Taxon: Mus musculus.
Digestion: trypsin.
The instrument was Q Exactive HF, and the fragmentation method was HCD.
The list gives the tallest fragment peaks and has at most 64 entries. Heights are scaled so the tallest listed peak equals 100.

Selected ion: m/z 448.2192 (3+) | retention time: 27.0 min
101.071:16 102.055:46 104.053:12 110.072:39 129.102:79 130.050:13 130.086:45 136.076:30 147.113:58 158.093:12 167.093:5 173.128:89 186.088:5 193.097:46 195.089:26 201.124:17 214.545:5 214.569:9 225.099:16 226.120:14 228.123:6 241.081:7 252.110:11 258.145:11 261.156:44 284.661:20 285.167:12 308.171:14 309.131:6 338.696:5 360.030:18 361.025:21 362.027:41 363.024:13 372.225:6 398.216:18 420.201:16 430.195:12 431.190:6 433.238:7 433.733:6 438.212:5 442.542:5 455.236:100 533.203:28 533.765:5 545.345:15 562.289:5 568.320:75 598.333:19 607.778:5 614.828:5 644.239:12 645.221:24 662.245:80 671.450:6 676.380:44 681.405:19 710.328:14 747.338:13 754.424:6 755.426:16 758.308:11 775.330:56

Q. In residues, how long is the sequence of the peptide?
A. Number of residues: 12.

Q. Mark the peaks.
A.
  147.113 y1 +K
  261.156 y2 +N
  398.216 y3 +H
  455.236 y4 +G
  228.123 y4 2+
  568.320 y5 +L
  284.661 y5 2+
  681.405 y6 +L
  607.778 y11 2+
  430.195 b4
  533.203 b5 +C
  662.245 b6 +E
  775.330 b7 +L
  129.102 y1-H2O
  130.086 y1-NH3
  438.212 y4-NH3
  644.239 b6-H2O
  645.221 b6-NH3
  758.308 b7-NH3
  747.338 a7
  442.542 precursor-NH3 3+
  167.093 internal-GH-CO
  195.089 internal-GH
  252.110 internal-HN
  308.171 internal-LGH
  309.131 internal-GHN
  102.055 E immonium
  110.072 H immonium

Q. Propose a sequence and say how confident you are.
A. KGDECELLGHNK - near certain, 99%

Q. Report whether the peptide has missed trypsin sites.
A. No cut occurred after K1, so the count is 1.

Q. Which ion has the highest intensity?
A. The ion at m/z 455.236 is y4, corresponding to the last 4 residues (GHNK), charge 1+.

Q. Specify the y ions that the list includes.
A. y1, y2, y3, y4, y5, y6 and y11.